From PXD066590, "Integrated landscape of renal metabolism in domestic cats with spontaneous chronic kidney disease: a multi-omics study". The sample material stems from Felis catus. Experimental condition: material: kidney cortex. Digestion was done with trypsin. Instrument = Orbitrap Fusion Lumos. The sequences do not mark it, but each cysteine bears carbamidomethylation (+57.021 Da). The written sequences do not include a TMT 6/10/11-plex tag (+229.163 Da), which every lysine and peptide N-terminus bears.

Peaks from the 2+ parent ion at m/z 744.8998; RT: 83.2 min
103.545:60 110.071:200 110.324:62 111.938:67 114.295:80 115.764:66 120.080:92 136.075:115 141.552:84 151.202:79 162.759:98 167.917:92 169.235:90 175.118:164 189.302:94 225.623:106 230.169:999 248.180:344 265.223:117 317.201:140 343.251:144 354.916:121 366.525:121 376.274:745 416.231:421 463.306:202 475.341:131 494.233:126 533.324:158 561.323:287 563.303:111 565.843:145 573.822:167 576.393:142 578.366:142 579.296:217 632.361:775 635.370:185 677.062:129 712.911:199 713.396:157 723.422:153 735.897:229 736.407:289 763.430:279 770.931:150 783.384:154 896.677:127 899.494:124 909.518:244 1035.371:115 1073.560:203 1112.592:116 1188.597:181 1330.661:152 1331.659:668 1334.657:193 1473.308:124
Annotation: y1 +K = 376.27; y2 +V = 475.34; y3 +C = 635.37; y5 +GA = 763.43; y7 +YF = 1073.56; y8 +D = 1188.60; b2 +AD = 416.23; b3 +Y = 579.30; b5 +FG = 783.38; precursor-H2O++ = 735.90; imm F = 120.08; imm Y = 136.08; tag ion = 230.17
Rank 1: ADYFGACVK (0.99)
Modified residues: only the fixed ones
Elemental formula: C62[13C]8H107N13[15N]2O18S
Explained intensity: 34%
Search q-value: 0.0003
Protein: LIM domain-containing protein 1 (LIMD1, A0ABI8ALB1)
Location: 463-471
Organism: Felis catus
Neutral mass: 1487.785 Da